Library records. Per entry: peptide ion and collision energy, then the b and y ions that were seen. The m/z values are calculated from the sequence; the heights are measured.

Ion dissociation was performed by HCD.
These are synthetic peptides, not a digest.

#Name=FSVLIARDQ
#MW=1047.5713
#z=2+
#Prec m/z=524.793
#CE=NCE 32
M/Z	Intensity	ion
902.509	13	b8
901.510	27	y8
814.478	38	y7
787.482	1	b7
715.410	100	y6
602.326	97	y5
489.242	57	y4
447.260	6	b4
418.204	8	y3
358.208	1	y6(2+)
334.176	12	b3
262.103	3	y2
235.108	24	b2
147.076	12	y1

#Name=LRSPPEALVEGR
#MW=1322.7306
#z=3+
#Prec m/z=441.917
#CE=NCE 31
M/Z	Intensity	ion
870.468	1	y8
864.494	17	b8
773.415	7	y7
751.410	69	b7
680.373	66	b6
644.373	31	y6
573.336	39	y5
460.251	100	y4
454.277	7	b4
432.751	1	b8(2+)
376.208	12	b7(2+)
361.183	65	y3
357.224	14	b3
340.690	6	b6(2+)
287.171	3	y5(2+)
276.169	6	b5(2+)
270.192	6	b2
232.140	37	y2
230.629	5	y4(2+)
227.642	12	b4(2+)
175.119	10	y1

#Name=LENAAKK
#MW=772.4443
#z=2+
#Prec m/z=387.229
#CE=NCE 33
M/Z	Intensity	ion
660.367	88	y6
531.325	100	y5
428.214	3	b4
417.282	26	y4
357.177	6	b3
346.245	31	y3
330.687	3	y6(2+)
275.208	51	y2
266.166	3	y5(2+)
243.134	38	b2
147.113	42	y1

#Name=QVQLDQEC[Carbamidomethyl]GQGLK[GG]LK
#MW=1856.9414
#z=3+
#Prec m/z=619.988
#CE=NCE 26
M/Z	Intensity	ion
1389.679	1	y11
1356.621	1	b12
1274.652	1	y10
1243.537	2	b11
1146.594	9	y9
1058.457	2	b9
1017.551	29	y8
865.449	4	y14(2+)
857.520	53	y7
856.425	1	b14(2+)
815.914	26	y13(2+)
800.499	16	y6
799.883	2	b13(2+)
751.885	46	y12(2+)
712.362	13	b6
695.343	62	y11(2+)
672.440	100	y5
637.830	15	y10(2+)
615.419	20	y4
584.304	13	b5
573.800	11	y9(2+)
509.279	31	y8(2+)
502.335	43	y3
469.277	7	b4
429.264	8	y7(2+)
400.753	5	y6(2+)
356.193	13	b3
336.724	5	y5(2+)
308.213	2	y4(2+)
260.197	28	y2
228.134	25	b2
147.113	21	y1

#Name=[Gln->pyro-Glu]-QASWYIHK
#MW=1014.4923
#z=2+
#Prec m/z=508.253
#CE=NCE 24
M/Z	Intensity	ion
869.394	20	b7
833.430	6	y6
746.398	11	y5
732.335	7	b6
619.251	25	b5
560.319	100	y4
456.188	41	b4
452.737	4	y7(2+)
417.219	56	y6(2+)
397.256	40	y3
373.703	25	y5(2+)
284.172	48	y2
270.108	5	b3
183.076	4	b2
147.113	33	y1

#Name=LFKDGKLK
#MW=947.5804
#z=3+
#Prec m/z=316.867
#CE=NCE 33
M/Z	Intensity	ion
688.435	34	y6
560.340	100	y5
504.282	7	b4
445.313	41	y4
388.292	6	y3
344.721	18	y6(2+)
260.197	45	y2
223.160	21	y4(2+)
147.113	98	y1

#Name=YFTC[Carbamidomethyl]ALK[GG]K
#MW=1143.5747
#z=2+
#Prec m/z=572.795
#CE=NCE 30
M/Z	Intensity	ion
981.519	15	y7
834.450	100	y6
733.403	34	y5
573.372	23	y4
502.335	17	y3
491.263	6	y7(2+)
417.729	12	y6(2+)
412.187	5	b3
389.251	20	y2
367.205	4	y5(2+)
311.139	31	b2
147.113	14	y1

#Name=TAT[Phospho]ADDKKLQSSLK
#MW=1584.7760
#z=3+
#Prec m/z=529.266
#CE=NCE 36
M/Z	Intensity	ion
1161.647	7	y10
1046.620	13	y9
931.594	15	y8
803.499	61	y7
675.404	96	y6
616.846	38	y11(2+)
581.327	34	y10(2+)
562.320	44	y5
523.814	39	y9(2+)
466.300	52	y8(2+)
434.261	44	y4
402.253	16	y7(2+)
354.106	6	b3
347.229	17	y3
260.197	21	y2
173.092	58	b2
147.113	100	y1

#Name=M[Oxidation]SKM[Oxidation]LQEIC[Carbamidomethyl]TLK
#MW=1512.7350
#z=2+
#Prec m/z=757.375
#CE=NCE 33
M/Z	Intensity	ion
1366.707	9	y11
1279.675	16	y10
1254.553	8	b10
1151.580	63	y9
1004.544	100	y8
993.474	23	b8
891.460	68	y7
763.402	50	y6
751.348	17	b6
683.857	32	y11(2+)
640.341	48	y10(2+)
634.359	41	y5
521.275	90	y4
510.205	12	b4
497.241	15	b8(2+)
440.699	38	b7(2+)
382.205	11	y6(2+)
363.170	35	b3
361.245	40	y3
260.197	48	y2
235.075	38	b2
147.113	67	y1

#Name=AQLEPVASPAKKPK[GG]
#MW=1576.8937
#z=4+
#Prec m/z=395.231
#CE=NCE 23
M/Z	Intensity	ion
869.520	3	y7
782.488	9	y6
709.388	5	b7
685.436	8	y5
638.351	9	b6
633.364	3	y11(2+)
614.398	8	y4
568.843	78	y10(2+)
539.282	21	b5
520.317	14	y9(2+)
486.303	4	y3
470.782	100	y8(2+)
442.230	22	b4
435.264	37	y7(2+)
391.748	86	y6(2+)
379.564	54	y10(3+)
358.208	9	y2
314.191	7	y8(3+)
313.187	14	b3
290.512	5	y7(3+)
261.501	3	y6(3+)
200.103	33	b2
131.081	2	y1(2+)

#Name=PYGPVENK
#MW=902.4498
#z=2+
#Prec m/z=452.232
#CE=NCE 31
M/Z	Intensity	ion
806.404	66	y7
643.341	100	y6
586.320	26	y5
514.266	11	b5
489.267	5	y4
390.198	16	y3
318.145	19	b3
293.663	4	y5(2+)
261.156	38	y2
261.123	23	b2
147.113	7	y1